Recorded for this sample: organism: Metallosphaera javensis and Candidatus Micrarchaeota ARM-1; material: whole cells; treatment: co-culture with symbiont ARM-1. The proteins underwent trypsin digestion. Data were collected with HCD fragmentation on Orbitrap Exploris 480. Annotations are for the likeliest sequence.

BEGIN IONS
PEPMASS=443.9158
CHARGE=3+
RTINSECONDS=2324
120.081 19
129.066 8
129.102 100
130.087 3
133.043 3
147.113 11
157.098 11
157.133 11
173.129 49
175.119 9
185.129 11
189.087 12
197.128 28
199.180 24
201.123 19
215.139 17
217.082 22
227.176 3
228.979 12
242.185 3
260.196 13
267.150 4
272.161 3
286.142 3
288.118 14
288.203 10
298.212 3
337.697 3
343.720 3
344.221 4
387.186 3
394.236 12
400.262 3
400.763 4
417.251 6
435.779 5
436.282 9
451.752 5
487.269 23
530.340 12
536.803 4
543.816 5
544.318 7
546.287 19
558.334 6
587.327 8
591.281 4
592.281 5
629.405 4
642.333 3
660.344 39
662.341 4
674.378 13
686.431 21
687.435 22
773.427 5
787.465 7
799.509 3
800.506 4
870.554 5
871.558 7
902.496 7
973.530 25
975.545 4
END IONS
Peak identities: a2 (129.102), y8 (973.530), y8++ (487.269), y4 (546.287), y5 (674.378), y6++ (394.236), b2 (157.098), y2 (288.203), y1 (175.119), y10++ (587.327), y7 (902.496), y6 (787.465), y3 (417.251), y7++ (451.752), y9++ (536.803), int. KEE (387.186), int. VAD (286.142), y5++ (337.697), int. TVA (272.161)
Likeliest peptide: GVTVADLKEEIR, confident, 99%
Mods: none; Molecular formula: C57H100N16O20; Calculated mass: 1328.7300 Da; Neutral mass: 1328.726 Da; Residues whose order the peaks leave open: G1-V2